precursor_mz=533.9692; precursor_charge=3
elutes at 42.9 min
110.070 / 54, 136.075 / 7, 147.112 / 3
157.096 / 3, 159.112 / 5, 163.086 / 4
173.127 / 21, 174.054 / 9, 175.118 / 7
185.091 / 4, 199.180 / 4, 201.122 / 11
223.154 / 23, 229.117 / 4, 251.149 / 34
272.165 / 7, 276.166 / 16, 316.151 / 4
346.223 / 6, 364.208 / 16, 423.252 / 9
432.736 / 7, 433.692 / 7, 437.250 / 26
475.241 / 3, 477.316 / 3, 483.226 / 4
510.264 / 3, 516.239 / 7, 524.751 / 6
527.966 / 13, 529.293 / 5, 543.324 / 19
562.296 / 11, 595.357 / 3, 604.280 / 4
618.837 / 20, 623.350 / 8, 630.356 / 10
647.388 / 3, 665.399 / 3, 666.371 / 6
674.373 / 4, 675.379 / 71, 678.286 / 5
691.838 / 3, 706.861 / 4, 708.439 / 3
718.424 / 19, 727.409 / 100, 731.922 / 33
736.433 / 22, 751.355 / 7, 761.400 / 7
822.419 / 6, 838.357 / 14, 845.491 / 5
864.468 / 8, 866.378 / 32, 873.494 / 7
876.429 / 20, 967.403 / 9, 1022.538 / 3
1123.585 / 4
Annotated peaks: 175.118 -> y1 +R, 543.324 -> y5, 272.165 -> y5++, 630.356 -> y6 +S, 727.409 -> y7 +P, 364.208 -> y7++, 864.468 -> y8 +H, 432.736 -> y8++, 1022.538 -> y10 +SA, 1123.585 -> y11 +T, 562.296 -> y11++, 618.837 -> y12++ +L, 675.379 -> y13++ +I, 731.922 -> y14++ +L, 251.149 -> b2 +HL, 477.316 -> b4 +IL, 665.399 -> b6 +TS, 736.433 -> b7 +A, 873.494 -> b8 +H, 437.250 -> b8++, 529.293 -> b10++ +PS, 666.371 -> y13-H2O++, 346.223 -> b3-H2O, 647.388 -> b6-H2O, 718.424 -> b7-H2O, 223.154 -> a2, 708.439 -> a7, 527.966 -> parent-H2O+++, 157.096 -> internal-PS-CO, 173.127 -> internal-LS-CO, 185.091 -> internal-PS, 201.122 -> internal-LS, 110.070 -> H immonium
Sequence: HLILTSAHPSPLSAR [99%]
Chemical formula: C71H118N22O20
Calculated mass: 1598.8893 Da
Error: -2.2 ppm
Intensity explained: 72%
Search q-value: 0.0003
Stretches of unproven order: P11-A14

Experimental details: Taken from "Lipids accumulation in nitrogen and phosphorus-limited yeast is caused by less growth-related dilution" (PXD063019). Organisms in this study: Yarrowia lipolytica and Rhodotorula toruloides. Experimental condition: strain: IFO0880; material: cells; method: label-free data-dependent acquisition, Orbitrap Fusion Lumos. The sample was digested using trypsin. Which fragmentation method? HCD.